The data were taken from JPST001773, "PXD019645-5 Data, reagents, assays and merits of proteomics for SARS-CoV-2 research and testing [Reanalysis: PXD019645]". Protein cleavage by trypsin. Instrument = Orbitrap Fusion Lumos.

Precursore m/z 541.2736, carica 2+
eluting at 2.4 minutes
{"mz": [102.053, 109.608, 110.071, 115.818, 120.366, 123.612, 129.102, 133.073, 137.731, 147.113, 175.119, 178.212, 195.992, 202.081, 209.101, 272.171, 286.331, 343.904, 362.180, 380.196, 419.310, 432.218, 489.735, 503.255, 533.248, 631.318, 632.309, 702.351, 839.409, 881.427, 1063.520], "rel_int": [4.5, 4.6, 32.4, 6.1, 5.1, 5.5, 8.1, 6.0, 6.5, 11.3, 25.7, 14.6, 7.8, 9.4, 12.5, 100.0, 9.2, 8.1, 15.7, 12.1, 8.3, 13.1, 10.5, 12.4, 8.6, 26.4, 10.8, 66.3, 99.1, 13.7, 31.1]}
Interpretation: ELHAQAQER 99%
Modified residues: none | Formula: C44H72N16O16 | Monoisotopic mass: 1080.5312 Da | Share of listed intensity explained: 55% | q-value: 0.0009 | Precursor neutral mass: 1080.533 Da
Assignments: y1 (175.119); y3 (432.218); y4 (503.255); y5 (631.318); y6 (702.351); y7 (839.409); b3 (380.196); b3-H2O (362.180); b6-H2O (632.309); a1 (102.053); HA internal (209.101); Imm-H (110.071)